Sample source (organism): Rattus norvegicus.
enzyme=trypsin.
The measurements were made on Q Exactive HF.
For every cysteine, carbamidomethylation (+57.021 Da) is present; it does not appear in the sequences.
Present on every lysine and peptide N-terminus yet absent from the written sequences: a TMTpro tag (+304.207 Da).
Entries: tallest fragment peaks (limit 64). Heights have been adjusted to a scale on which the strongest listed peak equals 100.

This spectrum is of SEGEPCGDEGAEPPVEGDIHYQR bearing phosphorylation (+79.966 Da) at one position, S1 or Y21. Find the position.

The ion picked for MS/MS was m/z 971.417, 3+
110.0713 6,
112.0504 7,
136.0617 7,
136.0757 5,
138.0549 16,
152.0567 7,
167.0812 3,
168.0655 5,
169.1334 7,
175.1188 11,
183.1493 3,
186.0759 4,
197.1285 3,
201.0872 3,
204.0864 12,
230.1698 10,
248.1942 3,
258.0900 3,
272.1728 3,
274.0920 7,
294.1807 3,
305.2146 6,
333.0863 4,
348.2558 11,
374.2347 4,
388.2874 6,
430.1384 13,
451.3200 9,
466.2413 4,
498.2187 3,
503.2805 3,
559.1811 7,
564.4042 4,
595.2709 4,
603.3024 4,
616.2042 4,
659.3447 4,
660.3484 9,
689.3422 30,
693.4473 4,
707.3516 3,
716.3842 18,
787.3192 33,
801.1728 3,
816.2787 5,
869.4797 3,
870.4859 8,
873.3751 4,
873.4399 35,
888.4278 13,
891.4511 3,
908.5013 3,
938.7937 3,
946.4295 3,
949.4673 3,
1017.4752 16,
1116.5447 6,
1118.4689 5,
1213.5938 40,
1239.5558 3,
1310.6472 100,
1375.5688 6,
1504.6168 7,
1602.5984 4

S[Phospho]EGEPCGDEGAEPPVEGDIHYQR, modified at S1. Localization to S1 is in line with b4 at 787.3192, y10 at 1213.5938 and y11 at 1310.6472; localization to Y21 is not.

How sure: very strong
Annotation: 175.1188 y1, 466.2413 y3, 603.3024 y4, 716.3842 y5, 888.4278 y7, 1017.4752 y8, 1116.5447 y9, 1213.5938 y10, 1310.6472 y11, 787.3192 b4, 1602.5984 b12, 503.2805 b2-H3PO4, 689.3422 b4-H3PO4, 946.4295 b6-H3PO4, 1118.4689 b8-H3PO4, 1375.5688 b11-H3PO4, 1504.6168 b12-H3PO4, 169.1334 int(PV-CO), 197.1285 int(PV), 201.0872 int(AE), 258.0900 int(PC), 294.1807 int(PPV), 333.0863 int(CGD), 430.1384 int(PCGD), 498.2187 int(PVEGD), 559.1811 int(PCGDE), 595.2709 int(PPVEGD), 616.2042 int(PCGDEG), 110.0713 imm H, 136.0757 imm Y, 305.2146 intact tag